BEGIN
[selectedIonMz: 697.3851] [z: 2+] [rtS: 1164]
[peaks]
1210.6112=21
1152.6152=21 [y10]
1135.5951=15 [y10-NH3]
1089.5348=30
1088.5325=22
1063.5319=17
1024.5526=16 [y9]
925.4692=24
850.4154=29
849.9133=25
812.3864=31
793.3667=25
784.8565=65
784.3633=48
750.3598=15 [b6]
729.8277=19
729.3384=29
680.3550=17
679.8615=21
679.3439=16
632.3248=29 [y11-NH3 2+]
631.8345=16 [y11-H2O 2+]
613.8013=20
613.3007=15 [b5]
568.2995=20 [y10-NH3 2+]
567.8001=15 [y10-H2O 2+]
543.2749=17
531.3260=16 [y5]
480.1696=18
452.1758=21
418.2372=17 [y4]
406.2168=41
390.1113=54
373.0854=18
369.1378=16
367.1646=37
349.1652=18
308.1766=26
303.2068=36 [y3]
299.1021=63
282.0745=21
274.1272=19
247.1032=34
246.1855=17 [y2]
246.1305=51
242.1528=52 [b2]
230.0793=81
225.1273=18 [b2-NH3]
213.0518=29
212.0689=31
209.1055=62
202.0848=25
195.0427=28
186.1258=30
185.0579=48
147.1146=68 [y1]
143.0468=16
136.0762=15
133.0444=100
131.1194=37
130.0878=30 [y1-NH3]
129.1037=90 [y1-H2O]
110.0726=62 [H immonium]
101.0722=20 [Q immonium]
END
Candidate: LQQENHIIDGVK
Match probability: 99%
Calculated mass: 1392.7361 Da | Matched intensity: 29% | Backbone bonds with an ion: 9 of 11 | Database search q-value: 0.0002 | Species: Homo sapiens | Termini: one end was not made by the enzyme | Order not shown by the fragments: L1-Q2, E4-N5

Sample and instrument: Source organism: Homo sapiens. Conditions of this sample: strain: HK-2; material: cells. Digestion was done with trypsin. Spectra were recorded on Q Exactive using HCD fragmentation.